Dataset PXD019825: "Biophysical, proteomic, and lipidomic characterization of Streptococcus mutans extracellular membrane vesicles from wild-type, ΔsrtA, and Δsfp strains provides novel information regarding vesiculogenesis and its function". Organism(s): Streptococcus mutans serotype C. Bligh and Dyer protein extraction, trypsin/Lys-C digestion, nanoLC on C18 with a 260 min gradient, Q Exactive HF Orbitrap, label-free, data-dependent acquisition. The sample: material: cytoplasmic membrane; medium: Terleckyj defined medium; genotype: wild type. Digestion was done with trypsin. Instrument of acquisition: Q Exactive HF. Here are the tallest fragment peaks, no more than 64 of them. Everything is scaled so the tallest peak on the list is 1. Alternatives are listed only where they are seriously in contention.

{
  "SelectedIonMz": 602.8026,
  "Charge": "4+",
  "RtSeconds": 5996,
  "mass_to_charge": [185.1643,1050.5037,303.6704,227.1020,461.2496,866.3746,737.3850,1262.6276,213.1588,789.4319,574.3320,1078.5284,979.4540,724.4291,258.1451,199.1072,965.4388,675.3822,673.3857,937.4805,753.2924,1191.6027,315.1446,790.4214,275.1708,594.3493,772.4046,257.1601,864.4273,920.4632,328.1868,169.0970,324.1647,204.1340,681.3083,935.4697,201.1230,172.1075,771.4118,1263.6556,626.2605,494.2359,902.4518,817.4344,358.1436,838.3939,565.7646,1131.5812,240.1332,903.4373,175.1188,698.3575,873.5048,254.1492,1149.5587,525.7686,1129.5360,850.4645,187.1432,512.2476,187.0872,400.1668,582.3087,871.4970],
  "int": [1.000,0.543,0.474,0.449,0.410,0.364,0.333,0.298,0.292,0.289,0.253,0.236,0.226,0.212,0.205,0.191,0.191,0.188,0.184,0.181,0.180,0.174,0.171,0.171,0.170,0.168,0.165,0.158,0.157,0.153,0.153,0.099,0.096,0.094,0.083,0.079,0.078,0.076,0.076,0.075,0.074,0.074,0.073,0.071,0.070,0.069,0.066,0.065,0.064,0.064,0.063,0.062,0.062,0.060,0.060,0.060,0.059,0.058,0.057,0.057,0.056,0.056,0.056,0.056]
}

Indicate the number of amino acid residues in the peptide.
It contains 20 residues.

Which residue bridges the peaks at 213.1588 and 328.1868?
Gap 115.0280: aspartate (D), residue mass 115.0269.

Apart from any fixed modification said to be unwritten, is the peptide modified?
None to report.

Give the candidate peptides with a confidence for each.
IVDAWNEHLIAPEMNTLWQK
Match probability: 90%

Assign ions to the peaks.
169.0970: AP internal
185.1643: a2
199.1072: PE-CO internal
213.1588: b2
227.1020: PE internal
257.1601: y2-H2O
258.1451: y2-NH3
275.1708: y2
315.1446: WQ internal
328.1868: b3
358.1436: PEM internal
461.2496: y3
494.2359: NEHL internal
574.3320: y4
675.3822: y5
771.4118: y6-H2O
772.4046: y6-NH3
789.4319: y6
902.4518: y7-H2O
903.4373: y7-NH3
920.4632: y7
965.4388: b8
1078.5284: b9
1129.5360: y9-NH3
1191.6027: b10